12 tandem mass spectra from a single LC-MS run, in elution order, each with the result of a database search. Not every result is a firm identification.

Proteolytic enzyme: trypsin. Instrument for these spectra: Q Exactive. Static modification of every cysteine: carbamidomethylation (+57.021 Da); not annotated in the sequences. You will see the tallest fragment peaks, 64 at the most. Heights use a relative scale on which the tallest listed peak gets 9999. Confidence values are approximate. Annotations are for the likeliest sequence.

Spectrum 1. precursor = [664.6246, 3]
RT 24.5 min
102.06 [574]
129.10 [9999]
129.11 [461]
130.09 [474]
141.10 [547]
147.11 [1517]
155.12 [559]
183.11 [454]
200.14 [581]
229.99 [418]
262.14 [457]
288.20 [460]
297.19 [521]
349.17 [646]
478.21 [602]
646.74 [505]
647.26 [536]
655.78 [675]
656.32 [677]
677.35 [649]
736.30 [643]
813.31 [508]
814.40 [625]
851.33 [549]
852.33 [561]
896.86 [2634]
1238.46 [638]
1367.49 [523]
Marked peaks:
y1	147.11
y2	262.14
y3	349.17
y4	478.21
y6	736.30
y7	851.33
y10	1238.46
y11	1367.49
y15^2+	896.86
b2	200.14
b3	297.19
y1-H2O	129.10
y1-NH3	130.09
b2-NH3	183.11
imm E	102.06
y7 M+1	852.33
Top hit: KAPAKEEEED[+14.0157]DEEESDK [35%]; or KAPAKEEE[+14.0157]EDDEEESDK [20%]; or KAPAKEEEE[+14.0157]DDEEESDK [20%]; or KAPAKEE[+14.0157]EEDDEEESDK [5%]; or something else [20%]
Same sequence; the site is what is uncertain.

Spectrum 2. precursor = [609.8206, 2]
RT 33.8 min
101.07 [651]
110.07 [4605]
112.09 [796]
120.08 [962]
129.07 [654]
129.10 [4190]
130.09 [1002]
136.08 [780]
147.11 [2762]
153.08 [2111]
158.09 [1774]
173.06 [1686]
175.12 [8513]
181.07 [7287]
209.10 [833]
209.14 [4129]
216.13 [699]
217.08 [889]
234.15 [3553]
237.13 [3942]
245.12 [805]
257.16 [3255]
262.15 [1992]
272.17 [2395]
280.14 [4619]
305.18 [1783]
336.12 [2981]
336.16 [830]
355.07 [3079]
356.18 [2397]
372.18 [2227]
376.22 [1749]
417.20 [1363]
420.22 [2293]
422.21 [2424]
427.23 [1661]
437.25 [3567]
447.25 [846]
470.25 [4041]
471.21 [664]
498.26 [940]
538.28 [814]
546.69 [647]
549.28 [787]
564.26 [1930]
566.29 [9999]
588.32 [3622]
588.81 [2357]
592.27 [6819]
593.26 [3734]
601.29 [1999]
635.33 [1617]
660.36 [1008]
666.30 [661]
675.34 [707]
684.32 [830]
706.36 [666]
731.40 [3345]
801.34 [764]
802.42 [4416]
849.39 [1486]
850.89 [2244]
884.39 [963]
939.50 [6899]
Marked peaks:
y1	147.11
y2	234.15
y3	305.18
y4	376.22
y5	447.25
y8	660.36
y9	731.40
y11	939.50
y11^2+	470.25
b1	181.07
b2	280.14
b3	417.20
b9^2+	422.21
y1-H2O	129.10
y1-NH3	130.09
y2-H2O	216.13
a1	153.08
imm H	110.07
Top hit: [+43.0058]-HVHAAAAAAAASK [90%]
Mods: carbamylation on the N-terminus; Precursor mass error: +0.1 ppm; Bond coverage: 10 of 12

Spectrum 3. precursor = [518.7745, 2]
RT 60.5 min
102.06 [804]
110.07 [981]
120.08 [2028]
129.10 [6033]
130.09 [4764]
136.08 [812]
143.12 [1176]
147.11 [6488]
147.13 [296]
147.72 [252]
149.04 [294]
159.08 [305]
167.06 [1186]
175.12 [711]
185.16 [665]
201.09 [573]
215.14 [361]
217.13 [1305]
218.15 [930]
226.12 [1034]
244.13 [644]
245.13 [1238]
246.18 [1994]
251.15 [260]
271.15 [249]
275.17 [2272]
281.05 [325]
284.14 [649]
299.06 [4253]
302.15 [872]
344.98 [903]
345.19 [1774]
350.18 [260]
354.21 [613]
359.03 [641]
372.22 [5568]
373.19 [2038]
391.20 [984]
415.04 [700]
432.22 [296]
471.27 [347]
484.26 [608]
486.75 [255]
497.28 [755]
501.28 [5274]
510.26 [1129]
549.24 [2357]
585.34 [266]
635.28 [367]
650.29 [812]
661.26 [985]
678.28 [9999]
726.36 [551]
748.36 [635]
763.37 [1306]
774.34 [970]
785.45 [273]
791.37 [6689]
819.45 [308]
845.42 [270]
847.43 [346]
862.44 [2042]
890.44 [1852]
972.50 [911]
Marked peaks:
y1	147.11
y2	246.18
b2	271.15
b4	549.24
b5	678.28
b6	791.37
b7	890.44
y1-H2O	129.10
y1-NH3	130.09
b5-NH3	661.26
b6-NH3	774.34
a5	650.29
a6	763.37
a7	862.44
parent-NH3^2+	510.26
imm E	102.06
imm Y	136.08
Top hit: [+43.0058]-ARYDEIVK [70%]; or something else [30%]

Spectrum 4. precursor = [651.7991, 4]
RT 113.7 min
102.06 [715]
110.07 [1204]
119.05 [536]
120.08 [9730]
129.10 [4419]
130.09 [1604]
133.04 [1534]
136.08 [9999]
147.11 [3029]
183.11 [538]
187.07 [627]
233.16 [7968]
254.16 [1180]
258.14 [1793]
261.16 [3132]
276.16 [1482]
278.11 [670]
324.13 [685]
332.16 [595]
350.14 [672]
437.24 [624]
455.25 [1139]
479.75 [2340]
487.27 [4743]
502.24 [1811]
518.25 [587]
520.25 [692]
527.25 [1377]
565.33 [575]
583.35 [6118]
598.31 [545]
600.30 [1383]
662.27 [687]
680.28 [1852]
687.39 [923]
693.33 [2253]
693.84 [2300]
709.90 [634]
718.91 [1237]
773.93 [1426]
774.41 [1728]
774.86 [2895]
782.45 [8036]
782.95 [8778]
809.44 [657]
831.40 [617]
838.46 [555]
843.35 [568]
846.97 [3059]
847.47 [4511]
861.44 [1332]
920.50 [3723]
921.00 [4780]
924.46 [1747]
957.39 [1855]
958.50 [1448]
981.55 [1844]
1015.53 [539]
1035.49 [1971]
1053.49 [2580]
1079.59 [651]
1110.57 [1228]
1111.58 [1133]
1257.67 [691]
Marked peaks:
y1	147.11
y2	276.16
y6	809.44
y7	924.46
y9^2+	600.30
y11^2+	693.33
y12^2+	774.86
b2	187.07
b3	324.13
b5	520.25
b6	680.28
b7	843.35
b8	957.39
y1-H2O	129.10
y1-NH3	130.09
y2-H2O	258.14
y8-NH3	1035.49
y8-NH3^2+	518.25
b5-H2O	502.24
b6-H2O	662.27
a1	102.06
int YGE	350.14
imm H	110.07
imm F	120.08
imm C(cam)	133.04
imm Y	136.08
Top hit: EGHPVCYNVYGEFQDKD[+14.0157]LYEK [70%]; or EGHPVCYNVYGEFQDK[+14.0157]DLYEK [10%]; or EGHPVCYNVYGEFQD[+14.0157]KDLYEK [5%]
Same sequence; the site is what is uncertain.

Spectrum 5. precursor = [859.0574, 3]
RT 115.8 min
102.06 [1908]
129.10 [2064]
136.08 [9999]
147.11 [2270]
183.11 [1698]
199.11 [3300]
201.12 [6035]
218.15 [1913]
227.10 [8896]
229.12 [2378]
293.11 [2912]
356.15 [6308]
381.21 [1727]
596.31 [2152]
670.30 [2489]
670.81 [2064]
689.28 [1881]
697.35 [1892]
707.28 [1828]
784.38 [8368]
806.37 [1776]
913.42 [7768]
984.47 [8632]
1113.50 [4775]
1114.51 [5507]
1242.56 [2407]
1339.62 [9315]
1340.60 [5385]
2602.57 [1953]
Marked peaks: no assignments
Top hit: none found

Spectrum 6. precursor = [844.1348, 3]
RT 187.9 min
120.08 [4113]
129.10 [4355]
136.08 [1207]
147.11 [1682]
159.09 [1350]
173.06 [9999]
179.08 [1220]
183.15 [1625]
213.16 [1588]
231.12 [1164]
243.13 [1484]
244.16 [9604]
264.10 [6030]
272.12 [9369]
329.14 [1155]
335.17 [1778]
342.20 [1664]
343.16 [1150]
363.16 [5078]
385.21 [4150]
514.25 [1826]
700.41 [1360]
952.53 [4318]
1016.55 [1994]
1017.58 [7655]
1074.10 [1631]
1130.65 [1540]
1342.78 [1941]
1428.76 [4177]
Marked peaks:
y1	147.11
y2	244.16
y13	1428.76
y17^2+	952.53
b1	173.06
b2	272.12
b3	385.21
b4	514.25
y1-H2O	129.10
int VI	213.16
int IE	243.13
imm F	120.08
Top hit: [+43.0058]-EVIELPIKHPELFESLGIAQPK [40%]; or something else [60%]

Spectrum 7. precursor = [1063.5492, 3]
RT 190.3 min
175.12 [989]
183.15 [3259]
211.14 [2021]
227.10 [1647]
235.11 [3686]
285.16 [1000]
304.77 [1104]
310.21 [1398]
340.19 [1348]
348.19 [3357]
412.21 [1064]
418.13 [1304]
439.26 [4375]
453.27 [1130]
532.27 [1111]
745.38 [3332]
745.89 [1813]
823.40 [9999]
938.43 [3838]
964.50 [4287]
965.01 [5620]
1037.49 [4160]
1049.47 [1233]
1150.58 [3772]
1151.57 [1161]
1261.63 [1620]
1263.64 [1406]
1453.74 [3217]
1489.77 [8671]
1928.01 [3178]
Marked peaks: no assignments
Top hit: no confident match

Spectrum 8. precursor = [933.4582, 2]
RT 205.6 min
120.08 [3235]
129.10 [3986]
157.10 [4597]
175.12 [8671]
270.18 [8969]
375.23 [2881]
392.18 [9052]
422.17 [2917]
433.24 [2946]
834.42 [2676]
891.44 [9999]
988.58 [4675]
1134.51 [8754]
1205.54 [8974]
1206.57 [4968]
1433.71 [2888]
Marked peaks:
y1	175.12
y3	375.23
y7	834.42
y8	891.44
y10	1134.51
y11	1205.54
b1	157.10
b2	270.18
b3	433.24
a1	129.10
int IYD	392.18
Top hit: [+43.0058]-LIYDLADQGGELCSLR [85%]; or something else [15%]
Mods: carbamylation on the N-terminus; Precursor mass error: +1.6 ppm; Bond coverage: 9 of 15

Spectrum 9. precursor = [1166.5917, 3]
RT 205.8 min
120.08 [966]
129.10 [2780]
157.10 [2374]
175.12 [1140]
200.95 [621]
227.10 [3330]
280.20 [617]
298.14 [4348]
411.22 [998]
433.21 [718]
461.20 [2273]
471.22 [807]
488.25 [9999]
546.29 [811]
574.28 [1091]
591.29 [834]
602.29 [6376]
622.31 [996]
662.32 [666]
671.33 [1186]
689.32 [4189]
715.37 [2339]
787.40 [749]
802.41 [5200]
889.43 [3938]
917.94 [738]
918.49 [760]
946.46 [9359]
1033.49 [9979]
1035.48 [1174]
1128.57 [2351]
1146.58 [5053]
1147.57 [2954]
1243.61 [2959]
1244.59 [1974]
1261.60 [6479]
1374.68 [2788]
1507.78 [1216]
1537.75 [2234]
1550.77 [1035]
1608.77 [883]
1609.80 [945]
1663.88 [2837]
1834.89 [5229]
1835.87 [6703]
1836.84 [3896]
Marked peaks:
y1	175.12
y4	488.25
y5	602.29
y6	715.37
y7	802.41
y8	889.43
y9	946.46
y10	1033.49
y11	1146.58
y12	1261.60
y13	1374.68
y14	1537.75
y15	1608.77
y17	1834.89
y17^2+	917.94
b1	157.10
b12	1243.61
b12^2+	622.31
b15	1550.77
b16	1663.88
y4-NH3	471.22
y11-H2O	1128.57
y12-NH3	1244.59
b13-NH3^2+	662.32
a1	129.10
int PE	227.10
int PEA	298.14
int LPEA	411.22
int PEAY	461.20
int PEAYLD	689.32
imm F	120.08
Top hit: [+43.0058]-IFNGSGKPIDNGPPILPEAYLDISGSSINPSER [80%]; or something else [20%]

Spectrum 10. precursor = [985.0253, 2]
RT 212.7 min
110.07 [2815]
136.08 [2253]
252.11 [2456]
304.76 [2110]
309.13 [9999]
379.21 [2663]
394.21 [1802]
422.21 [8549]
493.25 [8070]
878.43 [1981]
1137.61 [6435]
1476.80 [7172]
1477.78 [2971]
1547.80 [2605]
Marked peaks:
y9	1137.61
y12	1476.80
b2	252.11
b3	309.13
b4	422.21
b5	493.25
int HGLA	379.21
imm H	110.07
imm Y	136.08
Top hit: [+43.0058]-AHGLAPEIPEDLYFLIK [40%]; or something else [60%]

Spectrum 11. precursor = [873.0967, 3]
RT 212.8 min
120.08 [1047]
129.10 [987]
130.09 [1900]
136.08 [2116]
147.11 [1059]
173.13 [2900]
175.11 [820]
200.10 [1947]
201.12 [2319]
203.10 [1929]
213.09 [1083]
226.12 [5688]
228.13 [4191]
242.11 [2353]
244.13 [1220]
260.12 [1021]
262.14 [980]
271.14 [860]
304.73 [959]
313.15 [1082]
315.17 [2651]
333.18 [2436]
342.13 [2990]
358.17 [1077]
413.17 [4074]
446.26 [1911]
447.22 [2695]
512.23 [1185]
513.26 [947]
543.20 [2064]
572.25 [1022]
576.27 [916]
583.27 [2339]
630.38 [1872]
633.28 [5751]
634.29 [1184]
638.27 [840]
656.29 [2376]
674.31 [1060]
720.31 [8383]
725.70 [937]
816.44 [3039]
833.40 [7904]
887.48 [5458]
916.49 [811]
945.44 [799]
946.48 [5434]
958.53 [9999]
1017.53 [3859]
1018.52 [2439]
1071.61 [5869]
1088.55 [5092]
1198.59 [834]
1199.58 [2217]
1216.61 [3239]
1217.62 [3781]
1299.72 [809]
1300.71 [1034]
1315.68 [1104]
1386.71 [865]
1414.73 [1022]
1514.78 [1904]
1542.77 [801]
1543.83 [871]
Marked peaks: no assignments
Top hit: unknown

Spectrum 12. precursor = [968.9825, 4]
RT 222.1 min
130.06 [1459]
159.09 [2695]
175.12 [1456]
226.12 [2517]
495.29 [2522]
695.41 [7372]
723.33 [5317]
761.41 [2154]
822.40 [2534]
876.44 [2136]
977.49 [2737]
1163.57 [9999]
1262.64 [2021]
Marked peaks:
y1	175.12
y7	761.41
y8	876.44
y9	977.49
y10	1163.57
y11	1262.64
b7	695.41
int PQ	226.12
int PQLGV	495.29
imm W	159.09
Top hit: VTPQLGVPPEEAGAAVAAESSTGTWTTVWTDGLTSLDR as its M+2 isotope [60%]; or something else [40%]